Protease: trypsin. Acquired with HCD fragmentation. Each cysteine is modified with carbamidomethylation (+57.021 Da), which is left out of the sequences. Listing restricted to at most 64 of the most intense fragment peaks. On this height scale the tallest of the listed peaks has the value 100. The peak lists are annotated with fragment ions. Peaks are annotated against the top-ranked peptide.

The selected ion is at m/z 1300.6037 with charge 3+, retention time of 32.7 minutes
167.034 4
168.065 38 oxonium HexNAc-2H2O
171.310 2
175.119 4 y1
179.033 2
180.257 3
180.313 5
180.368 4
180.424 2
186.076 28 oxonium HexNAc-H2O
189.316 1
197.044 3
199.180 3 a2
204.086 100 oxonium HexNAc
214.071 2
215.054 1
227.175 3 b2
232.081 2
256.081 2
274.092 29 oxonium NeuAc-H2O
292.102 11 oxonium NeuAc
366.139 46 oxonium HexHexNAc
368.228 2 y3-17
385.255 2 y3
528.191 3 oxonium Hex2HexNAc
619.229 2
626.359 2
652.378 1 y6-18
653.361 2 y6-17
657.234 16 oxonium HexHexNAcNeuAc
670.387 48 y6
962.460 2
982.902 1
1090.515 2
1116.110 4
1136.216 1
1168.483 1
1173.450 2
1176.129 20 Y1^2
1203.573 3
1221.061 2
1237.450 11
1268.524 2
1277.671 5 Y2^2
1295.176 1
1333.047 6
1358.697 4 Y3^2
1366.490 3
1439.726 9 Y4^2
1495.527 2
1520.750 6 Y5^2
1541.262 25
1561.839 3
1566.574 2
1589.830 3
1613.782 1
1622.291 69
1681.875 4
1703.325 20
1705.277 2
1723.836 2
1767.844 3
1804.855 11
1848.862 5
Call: IIVPLNNREN(HexNAc4Hex4NeuAc1)ISDPTSPLR, probable
PTMs: an N-glycan of composition HexNAc4Hex4NeuAc1 on N10
Calculated monoisotopic mass: 3898.7941 Da
Precursor mass error: -1.2 ppm
Matched intensity: 62%
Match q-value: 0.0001
Order not fixed by the main ion series: V3-D13, P14-S16, P17-L18